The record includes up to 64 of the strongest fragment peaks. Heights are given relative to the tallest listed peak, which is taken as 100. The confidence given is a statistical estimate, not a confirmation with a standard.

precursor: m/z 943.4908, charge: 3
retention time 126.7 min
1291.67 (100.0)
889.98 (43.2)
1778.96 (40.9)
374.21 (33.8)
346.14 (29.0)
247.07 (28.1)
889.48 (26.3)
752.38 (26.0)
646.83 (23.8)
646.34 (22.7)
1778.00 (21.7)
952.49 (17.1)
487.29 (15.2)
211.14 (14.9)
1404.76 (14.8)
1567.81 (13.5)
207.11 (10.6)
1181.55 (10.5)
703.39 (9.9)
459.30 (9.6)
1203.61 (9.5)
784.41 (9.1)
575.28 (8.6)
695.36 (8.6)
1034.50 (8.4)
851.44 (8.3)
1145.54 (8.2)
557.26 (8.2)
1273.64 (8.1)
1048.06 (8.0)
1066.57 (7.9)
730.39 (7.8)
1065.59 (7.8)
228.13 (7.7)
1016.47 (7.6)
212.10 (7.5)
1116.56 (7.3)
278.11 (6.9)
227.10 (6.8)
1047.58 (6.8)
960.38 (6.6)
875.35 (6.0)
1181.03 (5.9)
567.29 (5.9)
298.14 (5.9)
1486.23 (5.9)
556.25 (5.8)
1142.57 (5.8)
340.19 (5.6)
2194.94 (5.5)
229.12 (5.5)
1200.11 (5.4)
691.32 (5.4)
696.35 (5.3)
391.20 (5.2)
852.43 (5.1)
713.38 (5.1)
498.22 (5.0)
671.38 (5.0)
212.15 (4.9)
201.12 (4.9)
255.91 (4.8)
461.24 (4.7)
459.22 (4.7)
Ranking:
- MDVLNYTTIPIYLPEITVGPHQGTR - confident, 99%
Mods: none | Mass error: -2.6 ppm | Share of listed intensity explained: 64% | Cleavages seen: 13 of 24 | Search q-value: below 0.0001
Annotated peaks:
1291.67 (100.0) = y12
889.98 (43.2) = y16^2 M+1
1778.96 (40.9) = unassigned
374.21 (33.8) = int PIY
346.14 (29.0) = b3
247.07 (28.1) = b2
889.48 (26.3) = y16^2
752.38 (26.0) = y7
646.83 (23.8) = y12^2 M+1
646.34 (22.7) = y12^2
1778.00 (21.7) = unassigned
952.49 (17.1) = y9
487.29 (15.2) = int IPIY
211.14 (14.9) = int IP
1404.76 (14.8) = y13
1567.81 (13.5) = y14
207.11 (10.6) = unassigned
1181.55 (10.5) = unassigned
703.39 (9.9) = unassigned
459.30 (9.6) = unassigned
1203.61 (9.5) = unassigned
784.41 (9.1) = y14^2
575.28 (8.6) = unassigned
695.36 (8.6) = y6
1034.50 (8.4) = b9-17
851.44 (8.3) = y8
1145.54 (8.2) = unassigned
557.26 (8.2) = unassigned
1273.64 (8.1) = unassigned
1048.06 (8.0) = unassigned
1066.57 (7.9) = unassigned
730.39 (7.8) = unassigned
1065.59 (7.8) = y10
228.13 (7.7) = int LN
1016.47 (7.6) = unassigned
212.10 (7.5) = unassigned
1116.56 (7.3) = unassigned
278.11 (6.9) = int NY
227.10 (6.8) = int PE
1047.58 (6.8) = y10-18
960.38 (6.6) = unassigned
875.35 (6.0) = unassigned
1181.03 (5.9) = unassigned
567.29 (5.9) = unassigned
298.14 (5.9) = unassigned
1486.23 (5.9) = unassigned
556.25 (5.8) = b5-17
1142.57 (5.8) = unassigned
340.19 (5.6) = int LPE
2194.94 (5.5) = unassigned
229.12 (5.5) = unassigned
1200.11 (5.4) = unassigned
691.32 (5.4) = unassigned
696.35 (5.3) = unassigned
391.20 (5.2) = int LNY
852.43 (5.1) = unassigned
713.38 (5.1) = unassigned
498.22 (5.0) = unassigned
671.38 (5.0) = unassigned
212.15 (4.9) = unassigned
201.12 (4.9) = int TV
255.91 (4.8) = unassigned
461.24 (4.7) = y4
459.22 (4.7) = b4

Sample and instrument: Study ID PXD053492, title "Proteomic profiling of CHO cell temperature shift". Organism of origin: Cricetulus griseus. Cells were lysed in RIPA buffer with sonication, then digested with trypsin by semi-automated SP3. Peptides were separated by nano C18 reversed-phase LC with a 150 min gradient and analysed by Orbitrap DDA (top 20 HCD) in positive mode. The sample: strain: CHO-K1 (monoclonal antibody producing); material: cells; medium: SFM-II; treatment: temperature shift to 31 °C. Proteins were subjected to digestion with trypsin. Fragmentation was carried out by HCD, with Orbitrap Eclipse as the instrument.